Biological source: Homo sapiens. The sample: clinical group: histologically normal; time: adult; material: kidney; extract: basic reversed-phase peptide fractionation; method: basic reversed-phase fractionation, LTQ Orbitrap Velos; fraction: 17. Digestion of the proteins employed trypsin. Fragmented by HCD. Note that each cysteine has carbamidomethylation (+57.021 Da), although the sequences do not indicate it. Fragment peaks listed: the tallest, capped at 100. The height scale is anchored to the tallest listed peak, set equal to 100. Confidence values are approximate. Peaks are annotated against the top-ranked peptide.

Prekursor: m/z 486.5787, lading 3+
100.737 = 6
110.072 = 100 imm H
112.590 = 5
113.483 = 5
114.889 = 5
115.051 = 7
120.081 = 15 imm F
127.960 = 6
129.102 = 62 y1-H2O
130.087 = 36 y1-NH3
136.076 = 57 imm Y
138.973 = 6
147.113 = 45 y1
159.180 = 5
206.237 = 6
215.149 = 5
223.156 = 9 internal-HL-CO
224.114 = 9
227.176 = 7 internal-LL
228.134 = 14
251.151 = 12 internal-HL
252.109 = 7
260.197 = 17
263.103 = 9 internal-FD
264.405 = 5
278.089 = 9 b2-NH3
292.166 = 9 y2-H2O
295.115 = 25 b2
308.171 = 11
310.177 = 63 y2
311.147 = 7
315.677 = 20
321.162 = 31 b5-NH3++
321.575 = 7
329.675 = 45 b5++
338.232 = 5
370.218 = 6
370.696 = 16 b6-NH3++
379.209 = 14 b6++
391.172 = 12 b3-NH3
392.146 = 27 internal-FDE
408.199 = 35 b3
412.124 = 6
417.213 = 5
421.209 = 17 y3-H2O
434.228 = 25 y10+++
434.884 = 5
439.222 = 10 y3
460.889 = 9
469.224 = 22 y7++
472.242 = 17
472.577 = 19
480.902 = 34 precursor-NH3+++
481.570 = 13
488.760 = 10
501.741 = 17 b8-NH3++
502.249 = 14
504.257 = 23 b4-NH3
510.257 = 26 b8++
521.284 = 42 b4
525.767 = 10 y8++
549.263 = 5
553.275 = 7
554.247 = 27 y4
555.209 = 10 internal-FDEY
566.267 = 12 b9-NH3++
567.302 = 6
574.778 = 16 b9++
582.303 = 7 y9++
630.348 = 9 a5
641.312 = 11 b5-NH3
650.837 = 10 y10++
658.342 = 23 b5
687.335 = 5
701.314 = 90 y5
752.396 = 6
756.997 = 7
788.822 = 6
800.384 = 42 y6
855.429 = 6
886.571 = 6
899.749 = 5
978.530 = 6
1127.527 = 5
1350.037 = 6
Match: [+43.0058]-NHLLHVFDEYK (confidence 99%)
Modifications: carbamylation on the N-terminus | Share of listed intensity explained: 77% | Bonds covered: 10 of 10 | Measured neutral mass: 1456.714 Da